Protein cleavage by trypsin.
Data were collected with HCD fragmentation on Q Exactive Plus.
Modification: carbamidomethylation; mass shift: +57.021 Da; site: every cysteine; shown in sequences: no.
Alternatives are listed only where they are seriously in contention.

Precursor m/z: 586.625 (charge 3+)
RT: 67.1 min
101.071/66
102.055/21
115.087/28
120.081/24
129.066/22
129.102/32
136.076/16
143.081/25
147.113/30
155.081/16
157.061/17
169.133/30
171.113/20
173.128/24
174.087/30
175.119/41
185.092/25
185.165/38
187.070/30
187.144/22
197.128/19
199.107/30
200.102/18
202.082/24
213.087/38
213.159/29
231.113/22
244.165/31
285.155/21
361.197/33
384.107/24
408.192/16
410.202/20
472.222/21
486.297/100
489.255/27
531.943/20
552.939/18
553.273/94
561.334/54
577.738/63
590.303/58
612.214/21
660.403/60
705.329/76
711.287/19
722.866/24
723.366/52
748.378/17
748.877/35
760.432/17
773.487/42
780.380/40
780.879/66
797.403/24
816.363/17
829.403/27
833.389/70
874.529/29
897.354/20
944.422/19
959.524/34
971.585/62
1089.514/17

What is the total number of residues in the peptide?
Peptide length = 16 residues.

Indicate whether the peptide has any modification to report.
No, there is none to report.

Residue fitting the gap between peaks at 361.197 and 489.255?
They sit 128.058 apart, and that matches glutamine (Q) (residue mass 128.059).

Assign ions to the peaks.
  175.119 y1 +R
  361.197 y2 +W
  489.255 y3 +Q
  590.303 y4 +T
  705.329 y5 +D
  833.389 y6 +Q
  1089.514 y9 +GAQ
  143.081 b2 +AA
  816.363 y6-NH3
  408.192 y6-H2O²⁺
  944.422 y7-NH3
  410.202 b5-NH3
  780.380 b9-NH3
  115.087 a2
  285.155 int. LGN
  101.071 immonium Q
  102.055 immonium E

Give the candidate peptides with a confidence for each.
AALGNIEGAQQDTQWR
Match probability: 99%
Runners-up: none in contention

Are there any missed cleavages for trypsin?
None.